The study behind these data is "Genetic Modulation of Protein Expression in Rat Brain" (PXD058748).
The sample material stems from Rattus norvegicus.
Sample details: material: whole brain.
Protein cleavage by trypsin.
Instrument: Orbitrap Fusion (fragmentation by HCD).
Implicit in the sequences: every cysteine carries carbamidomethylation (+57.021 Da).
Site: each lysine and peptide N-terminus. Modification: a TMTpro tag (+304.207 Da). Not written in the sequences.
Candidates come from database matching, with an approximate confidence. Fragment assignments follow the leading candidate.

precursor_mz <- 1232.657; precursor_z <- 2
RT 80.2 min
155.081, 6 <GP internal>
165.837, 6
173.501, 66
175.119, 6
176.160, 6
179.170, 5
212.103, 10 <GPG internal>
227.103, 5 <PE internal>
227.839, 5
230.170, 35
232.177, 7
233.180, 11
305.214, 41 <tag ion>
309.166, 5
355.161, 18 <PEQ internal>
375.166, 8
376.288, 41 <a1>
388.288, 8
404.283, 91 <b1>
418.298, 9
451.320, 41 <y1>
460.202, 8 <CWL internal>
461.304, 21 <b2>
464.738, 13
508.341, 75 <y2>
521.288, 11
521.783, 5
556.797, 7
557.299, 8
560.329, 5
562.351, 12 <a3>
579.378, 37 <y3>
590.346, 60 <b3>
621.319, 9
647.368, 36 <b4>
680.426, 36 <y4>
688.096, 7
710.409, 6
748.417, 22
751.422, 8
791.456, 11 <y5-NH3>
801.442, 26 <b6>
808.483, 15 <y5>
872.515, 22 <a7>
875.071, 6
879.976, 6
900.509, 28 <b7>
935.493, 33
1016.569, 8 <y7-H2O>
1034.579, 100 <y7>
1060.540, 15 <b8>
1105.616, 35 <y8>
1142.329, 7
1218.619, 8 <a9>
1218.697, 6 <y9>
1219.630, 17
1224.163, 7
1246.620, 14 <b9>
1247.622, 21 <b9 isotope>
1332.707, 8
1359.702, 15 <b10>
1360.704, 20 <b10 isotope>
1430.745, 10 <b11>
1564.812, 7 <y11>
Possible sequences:
- VGEGPGVCWLAPEQTAGK | secure
Mods: only the fixed ones; Molecular formula: C97[13C]14H176N24[15N]4O32S; Theoretical neutral mass: 2463.3077 Da; Intensity explained: 71%; Backbone bonds with an ion: 15 of 17; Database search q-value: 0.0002; Source protein: Aminopeptidase B (Rnpep, O09175); Residues: 144-161; Species: Rattus norvegicus